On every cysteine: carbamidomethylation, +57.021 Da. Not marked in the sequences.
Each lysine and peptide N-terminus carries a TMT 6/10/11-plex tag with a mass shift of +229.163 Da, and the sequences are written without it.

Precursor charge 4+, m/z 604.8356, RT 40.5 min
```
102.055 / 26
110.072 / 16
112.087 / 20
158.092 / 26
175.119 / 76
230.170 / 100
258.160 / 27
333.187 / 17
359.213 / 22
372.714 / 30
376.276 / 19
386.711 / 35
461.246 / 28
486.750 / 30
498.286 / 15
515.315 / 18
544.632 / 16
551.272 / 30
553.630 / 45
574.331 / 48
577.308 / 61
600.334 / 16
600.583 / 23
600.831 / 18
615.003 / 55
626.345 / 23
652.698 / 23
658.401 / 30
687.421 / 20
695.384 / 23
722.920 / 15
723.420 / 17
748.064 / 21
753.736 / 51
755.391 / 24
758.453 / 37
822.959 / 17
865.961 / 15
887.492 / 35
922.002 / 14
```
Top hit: ERQEAEEAKEALLQASR
ID confidence: firm, 99%
Monoisotopic mass: 2415.3123 Da; Backbone bonds with an ion: 12 of 16; Source protein: Moesin (Msn, P26041); Residues: 392-408; Taxon: Mus musculus
Peak assignments: 230.170 = intact tag; 175.119 = y_1; 577.308 = b_11^3; 615.003 = b_12^3; 574.331 = y_5; 553.630 = b_10^3; 758.453 = y_7; 386.711 = b_4^2; 887.492 = y_8; 486.750 = b_6^2; 551.272 = b_7^2; 658.401 = y_10^2; 461.246 = y_4; 258.160 = b_2^2; 102.055 = Imm-E; 158.092 = y_1-NH3; 755.391 = b_4-NH3; 600.583 = precursor-NH3^4; 626.345 = b_3-NH3; 652.698 = b_13^3; 695.384 = b_14^3; 359.213 = b_1; 687.421 = y_6; 112.087 = Imm-R-NH3; 515.315 = b_2; 600.831 = precursor-NH3^4+i; 822.959 = y_13^2; 723.420 = y_11^2+i; 333.187 = y_3; 600.334 = precursor-H2O^4; 722.920 = y_11^2; 498.286 = b_2-NH3; 922.002 = b_12^2

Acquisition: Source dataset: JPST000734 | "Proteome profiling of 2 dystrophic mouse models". The sample comes from Mus musculus. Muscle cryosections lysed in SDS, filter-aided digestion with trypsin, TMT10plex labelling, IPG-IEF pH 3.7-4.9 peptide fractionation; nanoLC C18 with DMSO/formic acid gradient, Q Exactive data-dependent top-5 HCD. The sample: strain: C57BL/6 background; material: tibialis anterior muscle; health: mixed: healthy and Duchenne muscular dystrophy models; multiplexed genotypes: wild type, mdx, mdx52 (3 mice each); fraction: IEF fraction 58. enzyme=trypsin. The peptide ions were fragmented by HCD; the mass spectrometer was Q Exactive.